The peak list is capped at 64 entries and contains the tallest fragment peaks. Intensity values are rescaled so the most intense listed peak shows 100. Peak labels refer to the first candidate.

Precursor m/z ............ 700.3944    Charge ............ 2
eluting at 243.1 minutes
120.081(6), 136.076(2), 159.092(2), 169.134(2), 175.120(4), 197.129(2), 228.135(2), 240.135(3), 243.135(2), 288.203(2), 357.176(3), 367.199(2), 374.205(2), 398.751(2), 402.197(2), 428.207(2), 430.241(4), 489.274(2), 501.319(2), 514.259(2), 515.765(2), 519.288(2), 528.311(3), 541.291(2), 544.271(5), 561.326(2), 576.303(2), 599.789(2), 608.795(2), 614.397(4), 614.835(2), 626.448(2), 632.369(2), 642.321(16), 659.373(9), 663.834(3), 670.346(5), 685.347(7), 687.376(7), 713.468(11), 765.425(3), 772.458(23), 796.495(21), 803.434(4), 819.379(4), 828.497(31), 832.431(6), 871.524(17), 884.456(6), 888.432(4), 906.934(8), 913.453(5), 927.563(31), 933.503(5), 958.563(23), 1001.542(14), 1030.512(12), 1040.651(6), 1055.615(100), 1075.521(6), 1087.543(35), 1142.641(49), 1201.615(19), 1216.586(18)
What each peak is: y1 = 175.120 | b3-H2O = 240.135 | y2 = 288.203 | y9^2 = 528.311 | y5 = 659.373 | y6 = 772.458 | y7 = 871.524 | y8 = 958.563 | y9 = 1055.615 | y10 = 1142.641
Best candidate: ASVSPSVLEELLR [99%]
PTMs: none
Explained intensity: 40%
Cleavages seen: 8 of 12
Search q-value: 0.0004
From protein: AP2 domain transcription factor AP2IX-7 (BN1205_084040, V4ZFD5)
Protein's organism: Toxoplasma gondii

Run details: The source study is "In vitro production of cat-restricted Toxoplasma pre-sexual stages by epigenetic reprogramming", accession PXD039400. The study's record names Homo sapiens and Toxoplasma gondii RH. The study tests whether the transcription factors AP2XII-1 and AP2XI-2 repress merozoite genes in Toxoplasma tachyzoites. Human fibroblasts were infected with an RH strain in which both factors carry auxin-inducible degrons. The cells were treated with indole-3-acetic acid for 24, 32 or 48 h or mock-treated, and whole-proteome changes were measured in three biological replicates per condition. Recorded for this sample: strain: RH AP2XII-1 mAID / AP2XI-2 mAID; material: infected human foreskin fibroblast cells; genotype: AP2XII-1 and AP2XI-2 conditional double knockdown (auxin-inducible degron); treatment: indole-3-acetic acid (AP2 depletion); time: 48 h; medium: DMEM with 10% fetal bovine serum. Digest: trypsin. Source instrument: Q Exactive HF.